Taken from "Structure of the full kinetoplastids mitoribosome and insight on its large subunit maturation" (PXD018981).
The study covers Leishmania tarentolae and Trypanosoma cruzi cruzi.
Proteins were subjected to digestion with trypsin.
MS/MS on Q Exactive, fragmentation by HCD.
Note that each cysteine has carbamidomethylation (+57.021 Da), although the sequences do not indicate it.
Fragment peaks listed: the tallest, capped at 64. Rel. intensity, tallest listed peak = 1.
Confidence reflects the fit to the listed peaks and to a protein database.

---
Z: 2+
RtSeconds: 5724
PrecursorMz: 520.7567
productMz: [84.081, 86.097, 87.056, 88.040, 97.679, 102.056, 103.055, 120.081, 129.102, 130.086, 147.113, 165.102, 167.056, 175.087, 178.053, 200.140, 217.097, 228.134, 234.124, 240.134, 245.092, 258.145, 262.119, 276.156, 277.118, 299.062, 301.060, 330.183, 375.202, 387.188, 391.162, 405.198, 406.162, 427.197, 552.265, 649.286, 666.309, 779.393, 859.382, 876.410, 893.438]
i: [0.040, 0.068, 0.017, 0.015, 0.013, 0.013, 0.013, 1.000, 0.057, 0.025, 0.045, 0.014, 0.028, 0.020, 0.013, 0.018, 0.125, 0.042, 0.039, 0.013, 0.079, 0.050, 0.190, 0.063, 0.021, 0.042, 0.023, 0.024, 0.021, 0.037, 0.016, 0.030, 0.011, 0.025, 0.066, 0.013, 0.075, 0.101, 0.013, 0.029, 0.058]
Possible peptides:
#1 FNLNFEEK [0.99]
Molecular formula: C48H69N11O15
Precursor error: +1.3 ppm
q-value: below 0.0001
Neutral mass: 1039.499 Da
Assignments: 84.081 is imm. K-NH3; 86.097 is imm. L/I; 87.056 is imm. N; 102.056 is imm. E; 120.081 is imm. F; 129.102 is y1-H2O; 130.086 is y1-NH3; 147.113 is y1; 200.140 is NL-CO internal; 228.134 is NL internal; 234.124 is a2; 245.092 is b2-NH3; 258.145 is y2-H2O; 262.119 is b2; 276.156 is y2; 277.118 is FE internal; 375.202 is b3; 387.188 is y3-H2O; 391.162 is NFE internal; 405.198 is y3; 406.162 is FEE internal; 552.265 is y4; 649.286 is y5-NH3; 666.309 is y5; 779.393 is y6; 876.410 is y7-NH3; 893.438 is y7